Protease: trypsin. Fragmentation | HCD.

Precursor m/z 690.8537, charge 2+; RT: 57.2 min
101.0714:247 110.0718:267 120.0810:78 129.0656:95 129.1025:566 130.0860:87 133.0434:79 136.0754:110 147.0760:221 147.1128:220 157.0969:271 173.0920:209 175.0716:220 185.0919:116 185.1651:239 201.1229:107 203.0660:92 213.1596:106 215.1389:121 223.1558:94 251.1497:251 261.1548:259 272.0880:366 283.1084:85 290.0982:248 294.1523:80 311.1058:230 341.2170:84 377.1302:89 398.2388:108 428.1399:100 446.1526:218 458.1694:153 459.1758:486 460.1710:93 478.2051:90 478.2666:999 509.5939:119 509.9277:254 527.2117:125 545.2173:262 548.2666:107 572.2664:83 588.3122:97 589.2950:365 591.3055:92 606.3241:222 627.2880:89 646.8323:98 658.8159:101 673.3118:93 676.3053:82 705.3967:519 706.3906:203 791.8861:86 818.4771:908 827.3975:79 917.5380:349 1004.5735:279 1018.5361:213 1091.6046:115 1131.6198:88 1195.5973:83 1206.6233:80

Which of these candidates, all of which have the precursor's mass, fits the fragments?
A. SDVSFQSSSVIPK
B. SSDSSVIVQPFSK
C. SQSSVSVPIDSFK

Option B, SSDSSVIVQPFSK. The b and y ions that match come to 2 for A, 12 for B and 2 for C.

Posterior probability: 99%
Marked peaks:
y1	147.1128
y4	478.2666
y5	606.3241
y6	705.3967
y7	818.4771
y8	917.5380
y9	1004.5735
y10	1091.6046
y11	1206.6233
b2	175.0716
b3	290.0982
b4	377.1302
y1-H2O	129.1025
y1-NH3	130.0860
y5-H2O	588.3122
y5-NH3	589.2950
b3-H2O	272.0880
b5-H2O	446.1526
b6-H2O	545.2173
a2	147.0760
internal-VI-CO	185.1651
internal-SD	203.0660
internal-VI	213.1596
internal-IVQ	341.2170
imm(Q)	101.0714
imm(F)	120.0810